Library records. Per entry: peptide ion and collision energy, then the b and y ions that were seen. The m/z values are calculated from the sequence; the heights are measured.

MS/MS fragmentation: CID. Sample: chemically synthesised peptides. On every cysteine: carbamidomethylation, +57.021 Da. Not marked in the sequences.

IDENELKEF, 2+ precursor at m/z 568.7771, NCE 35
486.238 / 100 b(8)²⁺
971.468 / 85 b(8)
536.308 / 77 y(4)
472.204 / 72 b(4)
423.224 / 47 y(3)
714.330 / 45 b(6)
842.425 / 41 b(7)
908.436 / 36 y(7)
779.393 / 30 y(6)
601.246 / 27 b(5)
421.716 / 24 b(7)²⁺
454.722 / 24 y(7)²⁺
295.129 / 19 y(2)
229.118 / 18 b(2)
166.086 / 16 y(1)
512.235 / 16 y(8)²⁺
358.161 / 14 b(3)
1023.463 / 14 y(8)
665.350 / 12 y(5)
333.179 / 4 y(5)²⁺
390.200 / 4 y(6)²⁺
268.658 / 3 y(4)²⁺

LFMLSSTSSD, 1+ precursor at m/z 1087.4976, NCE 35
827.345 / 100 y(8)
592.316 / 94 b(5)
867.428 / 92 b(8)
780.396 / 83 b(7)
696.305 / 77 y(7)
954.460 / 74 b(9)
679.348 / 66 b(6)
583.221 / 62 y(6)
505.284 / 21 b(4)
392.200 / 17 b(3)
496.189 / 15 y(5)
974.414 / 9 y(9)
409.157 / 4 y(4)

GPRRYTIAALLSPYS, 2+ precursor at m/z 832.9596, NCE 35
804.449 / 100 y(14)²⁺
780.438 / 23 b(14)²⁺
606.864 / 20 b(11)²⁺
650.380 / 17 b(12)²⁺
550.322 / 16 b(10)²⁺
366.166 / 12 y(3)
755.922 / 12 y(13)²⁺
493.780 / 9 b(9)²⁺
731.395 / 9 b(6)
453.198 / 7 y(4)
630.347 / 6 b(5)
698.907 / 5 b(13)²⁺
458.262 / 3 b(8)²⁺
467.284 / 3 b(4)
750.403 / 3 y(7)
915.516 / 3 b(8)
986.553 / 3 b(9)
1099.637 / 3 b(10)
1212.721 / 3 b(11)
1354.737 / 3 y(12)
269.113 / 2 y(2)
679.366 / 2 y(6)
311.183 / 1 b(3)
844.479 / 1 b(7)

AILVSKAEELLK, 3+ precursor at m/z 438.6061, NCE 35
565.345 / 100 y(10)²⁺
508.803 / 16 y(9)²⁺
185.128 / 8 b(2)
298.213 / 2 b(3)
459.269 / 2 y(8)²⁺

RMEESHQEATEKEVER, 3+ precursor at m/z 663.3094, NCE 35
514.217 / 100 b(8)²⁺
770.325 / 82 b(6)
449.695 / 79 b(7)²⁺
549.735 / 68 b(9)²⁺
890.458 / 59 y(7)
961.495 / 56 y(8)
546.234 / 47 b(4)
721.847 / 44 y(12)²⁺
907.405 / 44 b(15)²⁺
1090.537 / 41 y(9)
532.273 / 38 y(4)
600.259 / 35 b(10)²⁺
403.230 / 29 y(3)
789.410 / 29 y(6)
898.384 / 26 b(7)
385.666 / 24 b(6)²⁺
481.251 / 24 y(8)²⁺
633.266 / 24 b(5)
916.410 / 21 y(15)²⁺
1027.426 / 18 b(8)
609.802 / 15 y(10)²⁺
728.828 / 15 b(12)²⁺
793.349 / 15 b(13)²⁺
417.191 / 9 b(3)
786.368 / 9 y(13)²⁺
842.883 / 9 b(14)²⁺
1098.463 / 9 b(9)
1218.596 / 9 y(10)
330.687 / 6 y(5)²⁺
395.209 / 6 y(6)²⁺
445.733 / 6 y(7)²⁺
678.331 / 6 y(11)²⁺
1328.554 / 6 b(11)
545.772 / 3 y(9)²⁺